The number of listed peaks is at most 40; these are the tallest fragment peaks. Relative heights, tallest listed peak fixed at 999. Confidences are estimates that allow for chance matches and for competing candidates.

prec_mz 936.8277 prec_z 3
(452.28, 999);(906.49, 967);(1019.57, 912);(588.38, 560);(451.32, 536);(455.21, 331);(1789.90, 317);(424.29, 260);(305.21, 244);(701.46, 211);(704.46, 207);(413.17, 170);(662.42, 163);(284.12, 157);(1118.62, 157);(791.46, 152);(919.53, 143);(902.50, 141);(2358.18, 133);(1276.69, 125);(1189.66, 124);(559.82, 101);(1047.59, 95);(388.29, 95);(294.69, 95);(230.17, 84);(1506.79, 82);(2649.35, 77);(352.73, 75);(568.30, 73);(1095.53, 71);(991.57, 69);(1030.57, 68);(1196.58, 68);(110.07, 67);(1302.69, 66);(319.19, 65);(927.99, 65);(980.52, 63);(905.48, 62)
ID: [+304.2071]-FPLEDIPADETSAAQW[+31.9898]LHK[+304.2071]
Estimated probability: 0.90
Monoisotopic mass: 2807.4627 Da
Error: -0.5 ppm
Share of listed intensity explained: 87%
Species: Mus musculus
Observed mass: 2807.461 Da
Marked peaks: 451.32: y1+; 588.38: y2+; 294.69: y2++; 701.46: y3+; 919.53: y4+; 1047.59: y5+; 1118.62: y6+; 559.82: y6++; 1189.66: y7+; 1276.69: y8+; 1506.79: y10+; 1789.90: y13+; 452.28: b1+; 662.42: b3+; 791.46: b4+; 906.49: b5+; 1019.57: b6+; 1302.69: b9+; 902.50: y4-NH3+; 1030.57: y5-NH3+; 424.29: a1+; 991.57: a6+; 284.12: internal PAD; 413.17: internal PADE; 455.21: internal PLED; 568.30: internal PLEDI; 110.07: immonium H; 305.21: tag ion

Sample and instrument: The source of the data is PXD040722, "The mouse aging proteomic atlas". The sample was taken from Mus musculus. The sample: strain: C57BL/6J; genotype: wild type; mixed in run: ages 6, 15, 24 and 30 months. Proteins were digested with trypsin. Analysis was carried out on Orbitrap Fusion Lumos.